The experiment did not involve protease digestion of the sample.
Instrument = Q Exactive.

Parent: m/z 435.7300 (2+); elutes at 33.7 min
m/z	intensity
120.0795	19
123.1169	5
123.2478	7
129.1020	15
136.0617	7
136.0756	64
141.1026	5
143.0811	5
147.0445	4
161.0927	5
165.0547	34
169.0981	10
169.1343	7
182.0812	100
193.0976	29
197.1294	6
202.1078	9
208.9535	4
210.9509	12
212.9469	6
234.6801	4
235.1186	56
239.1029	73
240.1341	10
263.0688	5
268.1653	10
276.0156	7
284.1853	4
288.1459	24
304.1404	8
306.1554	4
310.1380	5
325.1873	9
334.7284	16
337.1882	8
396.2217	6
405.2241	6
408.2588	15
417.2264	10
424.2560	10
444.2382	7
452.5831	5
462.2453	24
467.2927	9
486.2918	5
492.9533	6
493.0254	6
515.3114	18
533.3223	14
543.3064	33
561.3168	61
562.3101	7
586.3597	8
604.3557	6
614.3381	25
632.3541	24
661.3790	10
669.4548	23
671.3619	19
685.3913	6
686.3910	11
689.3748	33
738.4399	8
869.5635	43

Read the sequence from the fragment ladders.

At charge 2+, a precursor m/z of 435.7300 gives a neutral mass of 869.445 Da.

Start at 19.018 (water plus a proton) and follow the y series from the C-terminus:
y1 182.0812: +163.0634 = Y
y2 239.1029: +57.0217 = G
y3 310.1380: +71.0351 = A
The last y ion falls 560.31 short of MH+, which corresponds to a gap that this step does not resolve

b fragments, read from the N-terminus, starting with one proton (1.007):
b2 235.1186: +234.1113 = a gap (could be A + Y, or F + S, or H + P, in either order)
b3 306.1554: +71.0368 = A
b4 405.2241: +99.0687 = V
b5 462.2453: +57.0212 = G
b6 561.3168: +99.0715 = V
b7 632.3541: +71.0373 = A
b8 689.3748: +57.0207 = G
Whole peptide (MH+, less water) minus the last b ion: 163.07 = Y

Putting the steps together: {234.1113}AVGVAGY. This is not a full sequence.

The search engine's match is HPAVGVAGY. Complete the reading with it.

234.1113 Da is HP, whose residues add up to 234.112.
Total: 869.440 Da calculated, 869.445 Da from the precursor.

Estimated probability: 99%
Fragment matches:
182.0812	y1
239.1029	y2
310.1380	y3
235.1186	b2
306.1554	b3
405.2241	b4
462.2453	b5
561.3168	b6
632.3541	b7
689.3748	b8
288.1459	b3-H2O
444.2382	b5-H2O
543.3064	b6-H2O
614.3381	b7-H2O
671.3619	b8-H2O
533.3223	a6
604.3557	a7
661.3790	a8
141.1026	internal-PA-CO
169.0981	internal-PA
268.1653	internal-PAV
325.1873	internal-PAVG
424.2560	internal-PAVGV
136.0756	imm. Y